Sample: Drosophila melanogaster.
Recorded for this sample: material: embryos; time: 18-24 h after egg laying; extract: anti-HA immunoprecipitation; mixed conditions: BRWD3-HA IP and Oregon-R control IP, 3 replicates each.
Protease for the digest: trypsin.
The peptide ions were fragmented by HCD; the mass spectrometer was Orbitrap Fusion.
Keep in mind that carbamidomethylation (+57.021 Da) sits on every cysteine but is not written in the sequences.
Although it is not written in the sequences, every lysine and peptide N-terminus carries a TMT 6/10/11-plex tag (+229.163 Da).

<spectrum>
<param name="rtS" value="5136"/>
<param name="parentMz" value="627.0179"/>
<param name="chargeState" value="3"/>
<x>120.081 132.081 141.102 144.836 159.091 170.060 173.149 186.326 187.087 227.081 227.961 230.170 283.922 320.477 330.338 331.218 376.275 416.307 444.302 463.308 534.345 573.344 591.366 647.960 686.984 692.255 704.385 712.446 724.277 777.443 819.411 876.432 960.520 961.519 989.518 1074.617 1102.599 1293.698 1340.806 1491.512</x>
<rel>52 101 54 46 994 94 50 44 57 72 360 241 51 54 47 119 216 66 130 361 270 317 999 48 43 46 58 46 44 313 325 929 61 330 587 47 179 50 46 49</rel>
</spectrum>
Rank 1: TIEMDGLLWGASK (confident, 99%)
Mods: only the fixed ones; Elemental formula: C79[13C]8H141N17[15N]2O24S; Calculated mass: 1878.0327 Da; Share of listed intensity explained: 80%; Bond coverage: 12 of 12; Protein's organism: Drosophila melanogaster; Observed mass: 1878.032 Da; Order not fixed by the main ion series: none
Ion assignments: 159.091 -> imm. W, 230.170 -> cleaved tag, 331.218 -> b1, 376.275 -> y1, 416.307 -> a2, 444.302 -> b2, 463.308 -> y2, 534.345 -> y3, 573.344 -> b3, 591.366 -> y4, 704.385 -> b4, 777.443 -> y5, 819.411 -> b5, 876.432 -> b6, 961.519 -> a7, 989.518 -> b7, 1102.599 -> b8